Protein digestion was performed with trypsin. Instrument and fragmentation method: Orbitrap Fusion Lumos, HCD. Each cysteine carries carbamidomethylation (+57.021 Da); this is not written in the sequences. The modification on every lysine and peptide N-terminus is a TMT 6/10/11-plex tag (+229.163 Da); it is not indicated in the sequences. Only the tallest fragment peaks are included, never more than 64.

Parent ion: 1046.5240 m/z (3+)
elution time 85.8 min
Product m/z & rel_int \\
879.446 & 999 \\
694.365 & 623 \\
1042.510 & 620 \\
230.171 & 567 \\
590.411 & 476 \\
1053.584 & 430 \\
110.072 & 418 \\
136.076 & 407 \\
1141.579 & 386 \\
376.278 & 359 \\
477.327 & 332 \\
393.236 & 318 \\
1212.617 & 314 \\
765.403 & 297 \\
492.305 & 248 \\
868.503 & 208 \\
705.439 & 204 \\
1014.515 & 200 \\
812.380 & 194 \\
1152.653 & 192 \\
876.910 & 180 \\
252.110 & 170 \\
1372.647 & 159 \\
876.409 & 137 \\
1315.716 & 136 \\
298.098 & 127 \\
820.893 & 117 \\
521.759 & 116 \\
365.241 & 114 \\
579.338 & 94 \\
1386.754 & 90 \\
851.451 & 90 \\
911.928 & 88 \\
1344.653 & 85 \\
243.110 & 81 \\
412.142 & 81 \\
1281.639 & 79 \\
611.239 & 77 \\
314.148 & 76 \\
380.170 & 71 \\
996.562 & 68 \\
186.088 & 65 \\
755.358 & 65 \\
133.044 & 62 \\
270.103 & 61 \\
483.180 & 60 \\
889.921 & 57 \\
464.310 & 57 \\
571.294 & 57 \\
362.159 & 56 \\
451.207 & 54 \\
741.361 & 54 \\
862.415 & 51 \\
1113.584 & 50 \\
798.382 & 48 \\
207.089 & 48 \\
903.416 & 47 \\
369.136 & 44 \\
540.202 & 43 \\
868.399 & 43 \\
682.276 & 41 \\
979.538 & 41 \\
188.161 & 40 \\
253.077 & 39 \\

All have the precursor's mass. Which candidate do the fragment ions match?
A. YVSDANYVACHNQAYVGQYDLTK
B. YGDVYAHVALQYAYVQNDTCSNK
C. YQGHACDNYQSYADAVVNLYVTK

A fits best.

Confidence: 99%
Identified fragments: 110.072 = imm(H), 133.044 = imm(C(cam)), 136.076 = imm(Y), 186.088 = internal AN, 230.171 = cleaved tag, 243.110 = internal NQ, 252.110 = internal HN, 270.103 = internal CH-CO, 298.098 = internal CH, 314.148 = internal NQA, 365.241 = a1, 369.136 = internal ACH, 376.278 = y1, 380.170 = internal HNQ, 393.236 = b1, 412.142 = internal CHN, 451.207 = internal HNQA, 464.310 = a2, 477.327 = y2, 483.180 = internal ACHN, 492.305 = b2, 540.202 = internal CHNQ, 579.338 = b3, 590.411 = y3, 694.365 = b4, 705.439 = y4, 755.358 = b11^2+, 765.403 = b5, 812.380 = b12^2+, 851.451 = a6, 862.415 = b6-NH3, 868.503 = y5, 876.409 = b13^2+, 876.910 = b13^2+ M+1, 879.446 = b6, 903.416 = b14-NH3^2+, 911.928 = b14^2+, 979.538 = y6-NH3, 996.562 = y6, 1014.515 = a7, 1042.510 = b7, 1053.584 = y7, 1113.584 = a8, 1141.579 = b8, 1152.653 = y8, 1212.617 = b9, 1315.716 = y9, 1344.653 = a10, 1372.647 = b10, 1386.754 = y10